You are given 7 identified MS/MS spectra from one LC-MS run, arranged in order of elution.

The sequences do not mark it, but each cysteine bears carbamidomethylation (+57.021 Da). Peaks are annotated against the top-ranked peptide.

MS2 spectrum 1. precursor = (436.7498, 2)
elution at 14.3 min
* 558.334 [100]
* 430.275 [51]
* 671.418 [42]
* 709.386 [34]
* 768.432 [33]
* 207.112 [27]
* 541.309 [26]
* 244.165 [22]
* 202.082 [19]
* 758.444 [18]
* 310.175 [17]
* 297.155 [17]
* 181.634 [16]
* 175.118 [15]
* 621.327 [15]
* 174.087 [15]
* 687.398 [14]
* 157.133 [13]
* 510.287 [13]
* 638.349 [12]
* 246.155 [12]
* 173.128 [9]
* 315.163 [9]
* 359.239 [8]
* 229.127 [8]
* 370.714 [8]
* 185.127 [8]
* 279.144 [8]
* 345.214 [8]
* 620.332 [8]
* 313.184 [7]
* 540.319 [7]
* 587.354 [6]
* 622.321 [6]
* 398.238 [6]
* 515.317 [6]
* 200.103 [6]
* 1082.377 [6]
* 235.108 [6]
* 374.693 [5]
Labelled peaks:
y1 175.118
y2 246.155
y3 359.239
y4 430.275
y5 558.334
y6 671.418
y7 758.444
b2 202.082
b3 315.163
y2-NH3 229.127
y5-NH3 541.309
b3-H2O 297.155
a2 174.087
internal AI-CO 157.133
internal AI 185.127
internal QA 200.103
internal IQA 313.184
Rank 1: NSIQAIAR (confidence 0.99)
Mods: none
Error: -2.9 ppm
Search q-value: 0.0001
Observed mass: 871.485 Da

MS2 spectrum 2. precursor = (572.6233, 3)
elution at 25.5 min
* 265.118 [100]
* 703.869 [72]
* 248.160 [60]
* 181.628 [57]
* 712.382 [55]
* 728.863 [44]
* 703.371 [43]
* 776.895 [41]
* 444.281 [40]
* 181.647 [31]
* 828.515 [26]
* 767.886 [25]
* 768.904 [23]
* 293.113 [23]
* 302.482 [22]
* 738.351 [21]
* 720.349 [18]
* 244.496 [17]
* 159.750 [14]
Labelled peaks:
y2 248.160
y4 444.281
y8 828.515
y13++ 712.382
y14++ 776.895
b2 293.113
y13-H2O++ 703.371
y13-NH3++ 703.869
a2 265.118
Rank 1: YEQDNTHGILTPVTK (confidence 0.90)
Mods: none
Error: -2.6 ppm
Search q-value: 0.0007
Observed mass: 1714.848 Da

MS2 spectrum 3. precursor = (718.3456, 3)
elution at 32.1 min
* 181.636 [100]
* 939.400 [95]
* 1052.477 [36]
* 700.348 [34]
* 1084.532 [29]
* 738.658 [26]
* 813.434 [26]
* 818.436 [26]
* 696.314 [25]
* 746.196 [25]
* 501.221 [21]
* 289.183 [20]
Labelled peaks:
y3 289.183
y6 696.314
y8 939.400
y9 1052.477
b6 700.348
b7 813.434
b10-NH3 1084.532
Rank 1: AKEEELINSSINEEDYAAK (confidence 0.90)
Mods: none
Error: -1.0 ppm
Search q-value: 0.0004
Observed mass: 2152.015 Da

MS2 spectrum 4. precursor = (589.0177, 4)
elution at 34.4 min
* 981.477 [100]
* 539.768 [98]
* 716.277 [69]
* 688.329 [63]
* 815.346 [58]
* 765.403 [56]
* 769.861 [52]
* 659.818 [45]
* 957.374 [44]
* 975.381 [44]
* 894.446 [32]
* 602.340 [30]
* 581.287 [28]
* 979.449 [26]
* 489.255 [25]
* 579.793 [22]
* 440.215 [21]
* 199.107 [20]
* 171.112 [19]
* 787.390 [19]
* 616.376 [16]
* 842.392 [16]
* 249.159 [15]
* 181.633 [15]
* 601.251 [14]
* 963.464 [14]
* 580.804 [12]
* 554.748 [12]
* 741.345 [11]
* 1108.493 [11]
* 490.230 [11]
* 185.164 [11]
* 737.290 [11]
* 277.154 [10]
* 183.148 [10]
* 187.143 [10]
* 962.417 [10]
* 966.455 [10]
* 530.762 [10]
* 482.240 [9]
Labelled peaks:
y6 741.345
y7 842.392
y8 979.449
y8++ 490.230
y9 1108.493
y9++ 554.748
y11++ 659.818
y11+++ 440.215
y12++ 688.329
y13++ 769.861
b5 601.251
b6 716.277
b7 815.346
y8-NH3 962.417
Rank 1: HGWGYDVYGPIEHTSHNMPR (confidence 0.90)
Mods: none
Error: -3.3 ppm
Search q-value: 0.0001
Observed mass: 2352.042 Da

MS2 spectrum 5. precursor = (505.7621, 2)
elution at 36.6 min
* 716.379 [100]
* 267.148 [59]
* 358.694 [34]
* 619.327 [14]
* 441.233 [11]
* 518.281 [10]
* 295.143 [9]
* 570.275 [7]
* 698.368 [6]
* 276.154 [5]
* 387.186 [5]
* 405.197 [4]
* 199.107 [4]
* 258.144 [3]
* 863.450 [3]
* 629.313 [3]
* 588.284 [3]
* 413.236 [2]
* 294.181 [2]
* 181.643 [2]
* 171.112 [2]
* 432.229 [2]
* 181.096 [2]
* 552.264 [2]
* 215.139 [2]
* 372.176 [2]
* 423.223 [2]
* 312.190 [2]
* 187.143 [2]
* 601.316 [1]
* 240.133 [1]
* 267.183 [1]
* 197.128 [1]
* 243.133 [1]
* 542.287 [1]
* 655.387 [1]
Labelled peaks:
y2 276.154
y3 405.197
y4 518.281
y5 619.327
y6 716.379
y6++ 358.694
y7 863.450
y7++ 432.229
b2 295.143
y2-H2O 258.144
y3-H2O 387.186
y5-H2O 601.316
y6-H2O 698.368
y7-H2O++ 423.223
a2 267.148
internal PT-CO 171.112
internal PT-H2O 181.096
internal TL-CO 187.143
internal TL-H2O 197.128
internal PT 199.107
internal TL 215.139
internal LE 243.133
internal PTL-H2O 294.181
internal PTL 312.190
internal LEE 372.176
internal PTLE 441.233
internal PTLEE 570.275
Rank 1: FFPTLEEK (confidence 0.99)
Mods: none
Error: -2.4 ppm
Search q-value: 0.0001
Observed mass: 1009.510 Da

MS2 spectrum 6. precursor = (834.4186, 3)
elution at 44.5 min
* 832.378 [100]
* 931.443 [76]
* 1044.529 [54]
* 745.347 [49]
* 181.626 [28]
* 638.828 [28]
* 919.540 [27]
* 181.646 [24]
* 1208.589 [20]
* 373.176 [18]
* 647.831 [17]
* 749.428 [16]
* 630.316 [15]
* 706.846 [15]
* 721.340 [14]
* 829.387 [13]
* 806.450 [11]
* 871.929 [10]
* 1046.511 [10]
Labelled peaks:
y6 745.347
y6++ 373.176
y7 832.378
y8 931.443
y9 1044.529
b7 749.428
b8 806.450
b9 919.540
b12++ 647.831
b12-H2O++ 638.828
Rank 1: QLLHSAVGLCNTYLVSPEQSER (confidence 0.90)
Mods: only the fixed ones
Error: -1.6 ppm
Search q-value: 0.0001
Observed mass: 2500.234 Da

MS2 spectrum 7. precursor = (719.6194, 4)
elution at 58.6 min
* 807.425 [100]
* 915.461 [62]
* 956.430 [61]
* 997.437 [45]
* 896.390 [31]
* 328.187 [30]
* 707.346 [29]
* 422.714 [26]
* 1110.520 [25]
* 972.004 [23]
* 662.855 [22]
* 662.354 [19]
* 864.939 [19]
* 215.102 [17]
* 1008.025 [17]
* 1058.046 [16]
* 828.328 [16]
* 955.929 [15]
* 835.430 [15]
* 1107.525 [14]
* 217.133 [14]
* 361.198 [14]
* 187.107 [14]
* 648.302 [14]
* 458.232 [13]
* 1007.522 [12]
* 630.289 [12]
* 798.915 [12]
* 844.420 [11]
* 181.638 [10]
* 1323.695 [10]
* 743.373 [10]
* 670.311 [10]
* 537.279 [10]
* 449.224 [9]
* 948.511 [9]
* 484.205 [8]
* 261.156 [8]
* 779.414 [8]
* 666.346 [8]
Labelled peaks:
y2 261.156
y7 835.430
y8 948.511
y14++ 807.425
y15++ 864.939
y16++ 915.461
y17++ 972.004
y18++ 1007.522
y19++ 1058.046
b6 648.302
y14-NH3++ 798.915
b5-NH3 484.205
b6-H2O 630.289
b7-H2O 743.373
b8-H2O 844.420
y18++ iso1 1008.025
Rank 1: QATAEFLTALTDPNGFHLIKPGYENK (confidence 0.90)
Mods: none
Error: -2.3 ppm
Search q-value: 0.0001
Observed mass: 2874.448 Da

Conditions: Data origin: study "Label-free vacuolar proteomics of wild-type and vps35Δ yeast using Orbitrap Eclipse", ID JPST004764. The material is from Saccharomyces cerevisiae. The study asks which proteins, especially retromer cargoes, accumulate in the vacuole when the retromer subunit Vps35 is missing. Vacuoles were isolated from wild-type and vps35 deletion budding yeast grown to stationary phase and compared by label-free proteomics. The proteins underwent trypsin digestion. Fragment spectra were generated by HCD and measured on Orbitrap Eclipse.